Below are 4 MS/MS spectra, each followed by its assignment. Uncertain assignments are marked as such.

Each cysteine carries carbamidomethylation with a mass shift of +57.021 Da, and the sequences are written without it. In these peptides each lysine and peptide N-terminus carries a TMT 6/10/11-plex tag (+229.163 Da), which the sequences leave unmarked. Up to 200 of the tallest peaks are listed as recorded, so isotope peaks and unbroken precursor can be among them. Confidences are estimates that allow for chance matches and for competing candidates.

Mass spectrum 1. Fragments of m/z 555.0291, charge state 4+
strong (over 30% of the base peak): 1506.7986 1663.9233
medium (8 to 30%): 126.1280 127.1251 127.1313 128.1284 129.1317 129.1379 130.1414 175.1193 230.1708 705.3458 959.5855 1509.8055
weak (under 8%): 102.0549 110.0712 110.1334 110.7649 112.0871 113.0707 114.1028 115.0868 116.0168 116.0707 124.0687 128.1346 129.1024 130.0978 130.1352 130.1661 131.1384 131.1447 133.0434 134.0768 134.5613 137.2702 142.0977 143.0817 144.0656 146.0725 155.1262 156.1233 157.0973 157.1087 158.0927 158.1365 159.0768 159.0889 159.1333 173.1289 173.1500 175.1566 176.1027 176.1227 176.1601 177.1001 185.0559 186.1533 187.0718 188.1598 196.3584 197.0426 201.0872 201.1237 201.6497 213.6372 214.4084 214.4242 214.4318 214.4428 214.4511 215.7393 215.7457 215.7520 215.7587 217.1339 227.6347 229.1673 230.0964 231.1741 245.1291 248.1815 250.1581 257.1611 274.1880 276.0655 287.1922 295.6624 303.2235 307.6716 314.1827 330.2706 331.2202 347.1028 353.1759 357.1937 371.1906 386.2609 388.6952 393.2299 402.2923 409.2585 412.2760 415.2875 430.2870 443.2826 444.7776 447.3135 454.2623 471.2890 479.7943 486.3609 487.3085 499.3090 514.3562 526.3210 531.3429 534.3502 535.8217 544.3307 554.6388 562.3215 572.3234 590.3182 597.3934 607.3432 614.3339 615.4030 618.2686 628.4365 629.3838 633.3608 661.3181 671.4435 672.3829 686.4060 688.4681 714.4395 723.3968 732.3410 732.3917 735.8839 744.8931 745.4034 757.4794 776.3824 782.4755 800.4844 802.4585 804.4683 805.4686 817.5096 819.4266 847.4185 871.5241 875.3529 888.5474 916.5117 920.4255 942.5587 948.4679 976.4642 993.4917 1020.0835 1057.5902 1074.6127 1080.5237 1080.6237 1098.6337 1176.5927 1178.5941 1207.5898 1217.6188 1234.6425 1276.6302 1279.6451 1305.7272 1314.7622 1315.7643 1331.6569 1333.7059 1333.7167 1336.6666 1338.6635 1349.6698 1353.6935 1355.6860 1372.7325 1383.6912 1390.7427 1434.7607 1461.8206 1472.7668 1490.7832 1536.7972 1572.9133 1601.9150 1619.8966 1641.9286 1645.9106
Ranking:
1) SHTGEKPFPCPECGR: 60%
2) anything else: 40%
What each peak is:
ion	m/z
imm(E)	102.0549
imm(H)	110.0712
imm(R-NH3)	112.0871
tag reporter	126.1280
tag reporter	127.1251
tag reporter	127.1313
tag reporter	128.1284
tag reporter	128.1346
tag reporter	129.1317
tag reporter	129.1379
tag reporter	130.1352
tag reporter	130.1414
tag reporter	131.1384
tag reporter	131.1447
imm(C(cam))	133.0434
y1-H2O	157.1087
y1-NH3	158.0927
y1	175.1193
y1 isotope	176.1227
b2++	227.6347
cleaved tag	230.1708
cleaved tag isotope	231.1741
b5++	371.1906
b2	454.2623
y5	618.2686
y7	875.3529
b13++	993.4917
b6-H2O	1080.6237
b6	1098.6337

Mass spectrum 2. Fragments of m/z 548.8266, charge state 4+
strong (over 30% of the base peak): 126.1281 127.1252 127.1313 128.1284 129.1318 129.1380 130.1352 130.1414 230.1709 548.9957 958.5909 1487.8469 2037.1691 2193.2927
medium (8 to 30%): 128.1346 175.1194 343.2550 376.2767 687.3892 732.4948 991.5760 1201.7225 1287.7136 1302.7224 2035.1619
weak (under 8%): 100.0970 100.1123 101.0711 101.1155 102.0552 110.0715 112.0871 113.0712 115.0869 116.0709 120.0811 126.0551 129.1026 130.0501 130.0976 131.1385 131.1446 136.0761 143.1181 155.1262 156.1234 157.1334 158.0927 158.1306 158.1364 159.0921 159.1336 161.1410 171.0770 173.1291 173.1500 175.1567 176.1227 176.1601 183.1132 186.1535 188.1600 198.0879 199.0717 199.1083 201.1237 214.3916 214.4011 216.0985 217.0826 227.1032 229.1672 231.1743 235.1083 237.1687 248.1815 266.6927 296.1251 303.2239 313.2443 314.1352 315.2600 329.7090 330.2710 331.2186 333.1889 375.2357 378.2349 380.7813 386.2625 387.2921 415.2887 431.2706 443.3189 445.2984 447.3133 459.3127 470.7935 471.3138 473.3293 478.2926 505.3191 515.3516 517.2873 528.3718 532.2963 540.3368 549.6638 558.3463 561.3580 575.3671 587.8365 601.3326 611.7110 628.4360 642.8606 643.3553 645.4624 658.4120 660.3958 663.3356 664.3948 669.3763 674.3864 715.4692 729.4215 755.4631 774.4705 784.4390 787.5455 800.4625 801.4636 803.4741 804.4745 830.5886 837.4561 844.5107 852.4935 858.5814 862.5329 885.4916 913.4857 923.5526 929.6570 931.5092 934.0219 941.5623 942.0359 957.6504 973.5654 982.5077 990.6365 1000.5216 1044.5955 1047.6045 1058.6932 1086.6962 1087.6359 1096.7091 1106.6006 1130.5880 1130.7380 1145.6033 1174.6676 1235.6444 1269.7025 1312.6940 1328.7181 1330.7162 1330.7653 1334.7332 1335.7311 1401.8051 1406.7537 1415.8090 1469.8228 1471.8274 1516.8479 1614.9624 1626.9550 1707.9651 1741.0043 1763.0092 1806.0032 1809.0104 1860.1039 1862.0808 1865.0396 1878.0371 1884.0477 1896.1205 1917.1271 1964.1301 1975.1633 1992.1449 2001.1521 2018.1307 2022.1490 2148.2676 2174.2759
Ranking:
1) TVKAVEDEATKGTR: 90%
Precursor mass error: -0.4 ppm
Intensity explained: 44%
Species: Homo sapiens
What each peak is:
ion	m/z
imm(E)	102.0552
imm(R-NH3)	112.0871
tag reporter	126.1281
tag reporter	127.1252
tag reporter	127.1313
tag reporter	128.1284
tag reporter	128.1346
tag reporter	129.1318
tag reporter	129.1380
tag reporter	130.1352
tag reporter	130.1414
tag reporter	131.1385
tag reporter	131.1446
y1-NH3	158.0927
y1	175.1194
y1 isotope	176.1227
cleaved tag	230.1709
cleaved tag isotope	231.1743
a1	303.2239
b1	331.2186
y3	333.1889
y5-NH3	774.4705
b3	787.5455
a4	830.5886
b4	858.5814
y6	862.5329
a5	929.6570
b5	957.6504
y7-H2O	973.5654
y7	991.5760
a6	1058.6932
b6	1086.6962
y8	1106.6006
b7	1201.7225
y9	1235.6444
b8	1330.7653
b9	1401.8051
y12	1763.0092
b11	1860.1039
y13	1862.0808
b12	1917.1271
b13-NH3	2001.1521

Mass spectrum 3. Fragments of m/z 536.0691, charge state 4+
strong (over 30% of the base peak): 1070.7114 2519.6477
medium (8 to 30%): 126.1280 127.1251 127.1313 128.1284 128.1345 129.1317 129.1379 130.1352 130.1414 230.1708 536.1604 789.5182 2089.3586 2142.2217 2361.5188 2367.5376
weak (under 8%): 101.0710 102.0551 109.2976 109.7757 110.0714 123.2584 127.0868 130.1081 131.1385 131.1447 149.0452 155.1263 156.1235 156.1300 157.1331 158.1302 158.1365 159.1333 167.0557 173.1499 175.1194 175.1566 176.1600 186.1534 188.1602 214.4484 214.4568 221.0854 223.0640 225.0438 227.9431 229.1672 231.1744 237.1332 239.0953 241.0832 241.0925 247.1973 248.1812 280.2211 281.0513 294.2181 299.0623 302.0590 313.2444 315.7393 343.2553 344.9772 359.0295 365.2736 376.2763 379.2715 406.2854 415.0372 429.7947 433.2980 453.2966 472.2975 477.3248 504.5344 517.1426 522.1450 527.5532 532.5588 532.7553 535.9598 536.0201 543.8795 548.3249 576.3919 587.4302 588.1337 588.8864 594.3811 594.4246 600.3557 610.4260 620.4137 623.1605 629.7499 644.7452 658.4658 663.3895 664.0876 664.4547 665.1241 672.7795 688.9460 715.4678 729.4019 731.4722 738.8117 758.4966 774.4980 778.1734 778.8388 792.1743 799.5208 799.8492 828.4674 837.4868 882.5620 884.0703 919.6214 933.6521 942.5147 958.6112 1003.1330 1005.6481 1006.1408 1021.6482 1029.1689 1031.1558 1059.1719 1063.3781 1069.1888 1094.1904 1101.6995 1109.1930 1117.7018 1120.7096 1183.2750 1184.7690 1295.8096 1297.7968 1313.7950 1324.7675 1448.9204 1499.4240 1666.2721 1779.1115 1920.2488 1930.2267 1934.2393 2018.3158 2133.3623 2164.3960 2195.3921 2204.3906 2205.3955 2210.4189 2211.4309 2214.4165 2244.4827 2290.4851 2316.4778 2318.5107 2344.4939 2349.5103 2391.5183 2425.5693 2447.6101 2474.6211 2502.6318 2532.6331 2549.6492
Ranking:
1) LEQEVNEHKVTK: 90%
Precursor mass error: +0.6 ppm
Intensity explained: 41%
Species: Homo sapiens
What each peak is:
ion	m/z
imm(Q)	101.0710
imm(E)	102.0551
imm(H)	110.0714
tag reporter	126.1280
tag reporter	127.1251
tag reporter	127.1313
tag reporter	128.1284
tag reporter	128.1345
tag reporter	129.1317
tag reporter	129.1379
tag reporter	130.1352
tag reporter	130.1414
tag reporter	131.1385
tag reporter	131.1447
cleaved tag	230.1708
cleaved tag isotope	231.1744
b1	343.2553
y1	376.2763
b2	472.2975
y2	477.3248
y3	576.3919
b3	600.3557
b4	729.4019
b5	828.4674
y4	933.6521
b6	942.5147
y5	1070.7114
y7	1313.7950

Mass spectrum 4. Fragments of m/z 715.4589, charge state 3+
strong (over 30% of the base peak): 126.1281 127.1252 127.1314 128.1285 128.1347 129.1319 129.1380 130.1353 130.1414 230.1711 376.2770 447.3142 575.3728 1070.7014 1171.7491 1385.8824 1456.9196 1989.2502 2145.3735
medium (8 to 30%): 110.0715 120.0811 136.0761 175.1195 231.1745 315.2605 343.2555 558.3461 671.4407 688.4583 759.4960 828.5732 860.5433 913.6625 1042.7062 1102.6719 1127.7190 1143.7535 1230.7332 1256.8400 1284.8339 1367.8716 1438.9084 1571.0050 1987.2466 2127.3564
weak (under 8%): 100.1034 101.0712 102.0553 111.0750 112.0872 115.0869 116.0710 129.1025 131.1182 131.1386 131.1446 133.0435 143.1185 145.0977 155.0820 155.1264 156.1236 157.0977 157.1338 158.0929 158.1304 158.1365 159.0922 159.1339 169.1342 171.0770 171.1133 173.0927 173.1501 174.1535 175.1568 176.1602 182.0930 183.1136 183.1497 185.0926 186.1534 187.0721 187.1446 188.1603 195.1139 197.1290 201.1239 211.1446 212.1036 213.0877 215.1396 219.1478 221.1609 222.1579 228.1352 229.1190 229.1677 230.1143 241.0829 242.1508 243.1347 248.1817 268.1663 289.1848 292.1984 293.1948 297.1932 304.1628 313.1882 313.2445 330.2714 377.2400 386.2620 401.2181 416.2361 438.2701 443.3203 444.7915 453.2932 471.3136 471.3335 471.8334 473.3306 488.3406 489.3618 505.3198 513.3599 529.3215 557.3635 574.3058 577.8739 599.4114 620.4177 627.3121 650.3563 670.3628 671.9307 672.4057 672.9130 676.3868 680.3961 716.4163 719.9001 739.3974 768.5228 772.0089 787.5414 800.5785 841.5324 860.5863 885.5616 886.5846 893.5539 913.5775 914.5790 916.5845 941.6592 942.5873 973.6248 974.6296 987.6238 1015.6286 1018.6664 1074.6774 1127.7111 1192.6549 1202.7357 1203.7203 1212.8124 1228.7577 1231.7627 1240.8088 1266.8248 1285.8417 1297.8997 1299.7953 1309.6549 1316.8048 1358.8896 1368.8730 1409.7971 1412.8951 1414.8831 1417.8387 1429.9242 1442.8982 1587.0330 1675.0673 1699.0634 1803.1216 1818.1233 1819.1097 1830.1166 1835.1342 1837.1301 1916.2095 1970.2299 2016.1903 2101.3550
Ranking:
1) LQKLETLTALQAK: 99%
Precursor mass error: -0.0 ppm
Intensity explained: 75%
Species: Homo sapiens
What each peak is:
ion	m/z
imm(Q)	101.0712
imm(E)	102.0553
tag reporter	126.1281
tag reporter	127.1252
tag reporter	127.1314
tag reporter	128.1285
tag reporter	128.1347
tag reporter	129.1319
tag reporter	129.1380
tag reporter	130.1353
tag reporter	130.1414
tag reporter	131.1386
tag reporter	131.1446
internal-TA-CO	145.0977
internal-TA-H2O	155.0820
internal-TA	173.0927
internal-TL-CO	187.1446
internal-TL-H2O	197.1290
internal-TL	215.1396
cleaved tag	230.1711
cleaved tag isotope	231.1745
internal-LQ	242.1508
internal-LE	243.1347
internal-ALQ	313.1882
a1	315.2605
b1	343.2555
y1	376.2770
a2	443.3203
y2	447.3142
b2	471.3136
b4++	471.3335
b4++ isotope	471.8334
y3-H2O	557.3635
y3-NH3	558.3461
y3	575.3728
internal-QKL	599.4114
y4	688.4583
y5	759.4960
a3	800.5785
b3	828.5732
y6	860.5433
a4	913.6625
b4	941.6592
y7	973.6248
a5	1042.7062
b5	1070.7014
y8	1074.6774
a6	1143.7535
b6	1171.7491
y9	1203.7203
a7	1256.8400
b7-H2O	1266.8248
b7	1284.8339
b7 isotope	1285.8417
y10	1316.8048
b8-H2O	1367.8716
b8-H2O isotope	1368.8730
b8	1385.8824
b9-H2O	1438.9084
b9	1456.9196

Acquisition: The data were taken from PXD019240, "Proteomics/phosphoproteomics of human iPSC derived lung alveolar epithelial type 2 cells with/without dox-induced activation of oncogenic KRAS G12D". The origin of the sample is Homo sapiens. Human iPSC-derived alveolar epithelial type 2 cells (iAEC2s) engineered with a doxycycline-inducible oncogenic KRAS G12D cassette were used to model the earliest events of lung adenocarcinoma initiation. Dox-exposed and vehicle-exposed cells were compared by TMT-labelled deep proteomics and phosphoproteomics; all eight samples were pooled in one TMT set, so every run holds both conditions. The digest was prepared with trypsin. Mass spectrometer: Q Exactive HF-X. Fragment m/z values are singly charged equivalents where a charge could be assigned, and as recorded otherwise.